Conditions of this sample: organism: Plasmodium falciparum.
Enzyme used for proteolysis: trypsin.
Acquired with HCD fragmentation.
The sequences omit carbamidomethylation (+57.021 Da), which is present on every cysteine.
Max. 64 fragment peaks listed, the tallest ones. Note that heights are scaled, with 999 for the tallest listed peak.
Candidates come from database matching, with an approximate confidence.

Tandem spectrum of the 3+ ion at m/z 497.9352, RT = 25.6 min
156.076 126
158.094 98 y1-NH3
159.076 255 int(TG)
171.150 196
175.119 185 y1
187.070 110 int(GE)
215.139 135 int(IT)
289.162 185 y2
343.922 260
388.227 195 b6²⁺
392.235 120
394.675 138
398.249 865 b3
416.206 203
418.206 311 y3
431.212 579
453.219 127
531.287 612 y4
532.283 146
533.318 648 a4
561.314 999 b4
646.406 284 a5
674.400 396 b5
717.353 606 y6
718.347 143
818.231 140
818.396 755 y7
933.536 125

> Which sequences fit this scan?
{"RLQYITGEIENR": "confident"}

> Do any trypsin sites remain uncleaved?
The peptide has 1, after R1.

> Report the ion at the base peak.
m/z 561.314, ion b4, the first 4 residues (RLQY), charge 1+.